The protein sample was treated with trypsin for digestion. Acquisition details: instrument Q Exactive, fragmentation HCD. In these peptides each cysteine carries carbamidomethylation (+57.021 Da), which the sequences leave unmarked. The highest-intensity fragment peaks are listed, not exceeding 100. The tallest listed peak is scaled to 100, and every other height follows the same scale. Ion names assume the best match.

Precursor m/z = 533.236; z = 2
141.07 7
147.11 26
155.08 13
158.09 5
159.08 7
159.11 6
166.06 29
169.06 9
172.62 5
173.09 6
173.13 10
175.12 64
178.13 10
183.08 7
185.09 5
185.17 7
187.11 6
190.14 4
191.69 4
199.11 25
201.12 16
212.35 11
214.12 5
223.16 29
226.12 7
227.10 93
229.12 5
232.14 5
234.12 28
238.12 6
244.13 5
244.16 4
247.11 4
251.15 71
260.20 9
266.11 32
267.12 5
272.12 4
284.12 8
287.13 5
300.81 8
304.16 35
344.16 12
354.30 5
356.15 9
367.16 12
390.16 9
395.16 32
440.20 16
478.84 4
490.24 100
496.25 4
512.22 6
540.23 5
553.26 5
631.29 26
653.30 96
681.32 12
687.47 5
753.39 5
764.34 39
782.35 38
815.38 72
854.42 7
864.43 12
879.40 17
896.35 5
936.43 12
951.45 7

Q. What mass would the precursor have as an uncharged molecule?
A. In daltons, 1064.457, from (m/z − 1.00728) × 2.

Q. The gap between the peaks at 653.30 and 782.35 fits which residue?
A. Gap of 129.05 observed, consistent with residue mass 129.04 for glutamate (E).

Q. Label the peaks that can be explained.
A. 175.12 (y1 +R), 304.16 (y2 +E), 490.24 (y3 +W), 653.30 (y4 +Y), 782.35 (y5 +E), 879.40 (y6 +P), 440.20 (y6²⁺), 284.12 (b3 +EGP), 158.09 (y1-NH3), 287.13 (y2-NH3), 764.34 (y5-H2O), 169.06 (b2-H2O), 266.11 (b3-H2O), 395.16 (b4-H2O), 159.08 (a2), 155.08 (internal GP), 199.11 (internal PE-CO), 227.10 (internal PE), 390.16 (internal PEY)

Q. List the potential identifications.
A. EGPEYWER (0.99)

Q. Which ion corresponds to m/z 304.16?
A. The signal at m/z 304.16 is annotated y2: the last 2 residues (ER), charge 1+.

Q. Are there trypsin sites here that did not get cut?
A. None were missed.